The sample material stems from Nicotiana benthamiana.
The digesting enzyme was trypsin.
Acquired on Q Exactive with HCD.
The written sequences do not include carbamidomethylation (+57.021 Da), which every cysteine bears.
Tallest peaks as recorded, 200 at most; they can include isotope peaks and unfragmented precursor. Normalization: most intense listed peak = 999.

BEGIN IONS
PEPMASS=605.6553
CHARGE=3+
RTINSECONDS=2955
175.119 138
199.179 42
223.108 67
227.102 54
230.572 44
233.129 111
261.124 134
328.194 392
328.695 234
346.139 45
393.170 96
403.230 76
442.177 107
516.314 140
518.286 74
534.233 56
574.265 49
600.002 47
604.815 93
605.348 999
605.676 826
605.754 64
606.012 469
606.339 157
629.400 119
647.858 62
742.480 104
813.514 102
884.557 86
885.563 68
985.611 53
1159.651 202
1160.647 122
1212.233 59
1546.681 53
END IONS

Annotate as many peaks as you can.
175.119 → y1
403.230 → y3
516.314 → y4
629.400 → y5
742.480 → y6
813.514 → y7
884.557 → y8
442.177 → b3
885.563 → y8 isotope

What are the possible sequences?
M[Oxidation]FFPYTQAALLLVER - 99%